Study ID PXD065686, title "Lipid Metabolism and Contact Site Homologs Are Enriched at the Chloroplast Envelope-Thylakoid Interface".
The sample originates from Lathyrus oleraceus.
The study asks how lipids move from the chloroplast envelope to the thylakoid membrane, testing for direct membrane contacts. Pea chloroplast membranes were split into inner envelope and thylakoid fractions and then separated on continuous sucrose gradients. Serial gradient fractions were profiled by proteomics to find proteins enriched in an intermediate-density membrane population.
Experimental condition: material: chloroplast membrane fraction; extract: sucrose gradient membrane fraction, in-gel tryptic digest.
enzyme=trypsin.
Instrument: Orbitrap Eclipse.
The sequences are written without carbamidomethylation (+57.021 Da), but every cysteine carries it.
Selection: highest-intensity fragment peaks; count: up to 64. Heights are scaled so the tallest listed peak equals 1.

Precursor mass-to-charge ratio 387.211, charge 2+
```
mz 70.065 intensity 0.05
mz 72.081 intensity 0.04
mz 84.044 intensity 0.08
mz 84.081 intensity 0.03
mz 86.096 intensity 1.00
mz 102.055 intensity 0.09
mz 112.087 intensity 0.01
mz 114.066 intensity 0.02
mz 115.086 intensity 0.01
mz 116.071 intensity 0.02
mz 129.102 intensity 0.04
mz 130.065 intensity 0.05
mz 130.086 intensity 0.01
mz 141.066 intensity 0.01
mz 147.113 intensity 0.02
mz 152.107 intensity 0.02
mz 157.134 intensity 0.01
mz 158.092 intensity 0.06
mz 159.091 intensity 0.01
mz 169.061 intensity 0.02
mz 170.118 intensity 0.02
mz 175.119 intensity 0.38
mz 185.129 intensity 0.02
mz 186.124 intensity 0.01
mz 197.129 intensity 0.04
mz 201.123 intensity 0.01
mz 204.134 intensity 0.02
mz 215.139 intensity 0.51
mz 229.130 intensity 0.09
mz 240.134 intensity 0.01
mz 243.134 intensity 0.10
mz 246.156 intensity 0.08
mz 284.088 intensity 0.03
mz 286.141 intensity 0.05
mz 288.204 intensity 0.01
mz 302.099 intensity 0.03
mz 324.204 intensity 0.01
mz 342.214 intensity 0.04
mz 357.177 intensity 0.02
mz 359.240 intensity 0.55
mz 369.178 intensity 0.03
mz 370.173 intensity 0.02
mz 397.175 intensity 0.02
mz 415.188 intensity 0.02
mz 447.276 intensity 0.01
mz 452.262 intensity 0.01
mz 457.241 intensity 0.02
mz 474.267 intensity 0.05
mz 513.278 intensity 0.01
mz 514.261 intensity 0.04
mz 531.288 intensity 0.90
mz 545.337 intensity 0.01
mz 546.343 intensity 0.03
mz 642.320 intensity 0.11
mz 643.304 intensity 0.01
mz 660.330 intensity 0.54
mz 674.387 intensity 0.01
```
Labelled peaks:
84.044 Imm-E-H2O
86.096 Imm-L/I
102.055 Imm-E
112.087 Imm-R-NH3
157.134 internal LA-CO
158.092 y1-NH3
175.119 y1
185.129 internal LA
215.139 a2
229.130 y2-NH3
243.134 b2
246.156 y2
284.088 internal EGD-H2O
286.141 internal GDL
302.099 internal EGD
342.214 y3-NH3
357.177 internal GDLA
359.240 y3
397.175 b4-H2O
457.241 y4-NH3
474.267 y4
513.278 y5-H2O
514.261 y5-NH3
531.288 y5
642.320 y6-H2O
643.304 y6-NH3
660.330 y6
Proposed peptide: LEGDLAR
Probability correct: 99%
PTMs: none
Calculated monoisotopic mass: 772.4079 Da
Bonds covered: 6 of 6
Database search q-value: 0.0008
Precursor neutral mass: 772.407 Da
Residues the ladder does not order: none